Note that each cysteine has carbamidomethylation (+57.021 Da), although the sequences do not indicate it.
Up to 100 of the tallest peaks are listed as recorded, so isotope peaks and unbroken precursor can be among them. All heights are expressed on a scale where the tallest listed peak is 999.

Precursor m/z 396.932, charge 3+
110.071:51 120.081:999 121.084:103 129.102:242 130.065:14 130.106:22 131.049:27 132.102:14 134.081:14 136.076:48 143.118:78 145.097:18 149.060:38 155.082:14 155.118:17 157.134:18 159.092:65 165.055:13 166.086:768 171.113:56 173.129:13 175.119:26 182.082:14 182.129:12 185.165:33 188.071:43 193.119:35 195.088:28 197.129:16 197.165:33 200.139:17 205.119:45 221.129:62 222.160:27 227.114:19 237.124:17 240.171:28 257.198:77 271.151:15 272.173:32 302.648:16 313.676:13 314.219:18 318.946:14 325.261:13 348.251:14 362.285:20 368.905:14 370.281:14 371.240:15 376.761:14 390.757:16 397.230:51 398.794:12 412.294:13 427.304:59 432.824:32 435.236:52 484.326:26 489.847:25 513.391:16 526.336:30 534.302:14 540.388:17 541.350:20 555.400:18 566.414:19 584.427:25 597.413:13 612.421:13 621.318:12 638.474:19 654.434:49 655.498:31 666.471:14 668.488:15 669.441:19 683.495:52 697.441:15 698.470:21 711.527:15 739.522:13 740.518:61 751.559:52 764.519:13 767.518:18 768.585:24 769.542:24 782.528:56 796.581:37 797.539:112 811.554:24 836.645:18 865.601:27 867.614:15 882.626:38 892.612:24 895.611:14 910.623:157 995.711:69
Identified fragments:
166.086 → y1 +F
257.198 → b2 +KK
129.102 → b2^2
513.391 → b4 +KK
584.427 → b5 +A
683.495 → b6 +V
796.581 → b7 +I
398.794 → b7^2
427.304 → b8^2 +G
910.623 → b9 +G
240.171 → b2-NH3
566.414 → b5-H2O
666.471 → b6-NH3
892.612 → b9-H2O
655.498 → a6
768.585 → a7
882.626 → a9
143.118 → internal-AV-CO
171.113 → internal-AV
200.139 → internal-KA
412.294 → internal-KAVI
120.081 → imm. F
121.084 → imm. F+i
Possible sequences:
#1 KKKKAVIGGIF | 99%
Theoretical neutral mass: 1187.7754 Da
Source protein: Small ribosomal subunit protein uS3 (rps-3, P48152)
Position in protein: 9-19
Organism: Caenorhabditis elegans
Precursor neutral mass: 1187.774 Da

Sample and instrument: The sample analysed here came from Caenorhabditis elegans. The sample: strain: syp-4::ha(ie29); gfp::cosa-1(meIs8); genotype: HA-tagged SYP-4, GFP-tagged COSA-1; material: meiotic nuclei from germline; time: young adult (48 hours after L1); medium: peptone-enriched nematode growth medium with E. coli OP50; treatment: bait: anti-HA antibody (SYP-4::HA); extract: anti-HA immunoprecipitation, in-gel digestion. Cleavage enzyme: chymotrypsin.